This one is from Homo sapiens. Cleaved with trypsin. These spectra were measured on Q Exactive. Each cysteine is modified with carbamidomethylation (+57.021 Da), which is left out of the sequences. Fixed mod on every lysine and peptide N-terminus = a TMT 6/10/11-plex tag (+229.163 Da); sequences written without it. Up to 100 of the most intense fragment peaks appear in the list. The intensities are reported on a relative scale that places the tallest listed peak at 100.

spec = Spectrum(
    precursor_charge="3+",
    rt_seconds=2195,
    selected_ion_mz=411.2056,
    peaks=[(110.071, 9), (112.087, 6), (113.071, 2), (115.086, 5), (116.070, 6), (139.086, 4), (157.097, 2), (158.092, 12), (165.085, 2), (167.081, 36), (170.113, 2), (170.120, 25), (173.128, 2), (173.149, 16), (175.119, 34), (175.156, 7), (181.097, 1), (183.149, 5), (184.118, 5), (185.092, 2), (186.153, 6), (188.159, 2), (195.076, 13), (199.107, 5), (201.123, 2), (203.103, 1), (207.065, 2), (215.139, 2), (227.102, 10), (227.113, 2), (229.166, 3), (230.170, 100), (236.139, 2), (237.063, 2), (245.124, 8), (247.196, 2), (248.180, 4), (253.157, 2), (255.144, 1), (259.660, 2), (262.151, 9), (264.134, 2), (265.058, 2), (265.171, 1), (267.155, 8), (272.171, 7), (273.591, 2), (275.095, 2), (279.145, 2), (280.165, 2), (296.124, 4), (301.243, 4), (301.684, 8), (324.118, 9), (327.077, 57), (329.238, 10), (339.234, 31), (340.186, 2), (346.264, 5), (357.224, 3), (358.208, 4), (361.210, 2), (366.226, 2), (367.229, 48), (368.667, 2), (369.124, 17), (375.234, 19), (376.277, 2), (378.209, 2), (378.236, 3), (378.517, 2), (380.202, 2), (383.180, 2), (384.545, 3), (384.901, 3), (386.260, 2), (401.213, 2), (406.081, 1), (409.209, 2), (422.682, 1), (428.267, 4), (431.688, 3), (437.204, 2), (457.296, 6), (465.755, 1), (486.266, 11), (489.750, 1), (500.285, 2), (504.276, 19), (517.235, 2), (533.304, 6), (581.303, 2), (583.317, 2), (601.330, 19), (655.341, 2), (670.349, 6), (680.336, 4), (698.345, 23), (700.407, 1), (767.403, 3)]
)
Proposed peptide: HPS(ph)PELSR, probability 0.99
Modified residues: phosphorylation on S3
Elemental formula: C47[13C]4H84N14[15N]O18P
Monoisotopic mass: 1230.5961 Da
Error: -0.9 ppm
Intensity explained: 48%
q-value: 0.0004
Organism: Homo sapiens
Neutral mass: 1230.595 Da
Order taken from the database: P2-S3
Peak annotations:
m/z 110.071: H immonium
m/z 112.087: R-NH3 immonium
m/z 158.092: y(1)-NH3
m/z 175.119: y(1)
m/z 184.118: b(1) 2+
m/z 230.170: cleaved tag
m/z 245.124: y(2)-NH3
m/z 262.151: y(2)
m/z 267.155: b(3)-H3PO4 2+
m/z 339.234: a(1)
m/z 340.186: PEL internal
m/z 357.224: y(3)-H2O
m/z 358.208: y(3)-NH3
m/z 367.229: b(1)
m/z 375.234: y(3)
m/z 380.202: b(5)-H3PO4 2+
m/z 486.266: y(4)-H2O
m/z 504.276: y(4)
m/z 533.304: b(3)-H3PO4
m/z 583.317: y(5)-H2O
m/z 601.330: y(5)
m/z 670.349: y(6)-H3PO4
m/z 767.403: y(7)-H3PO4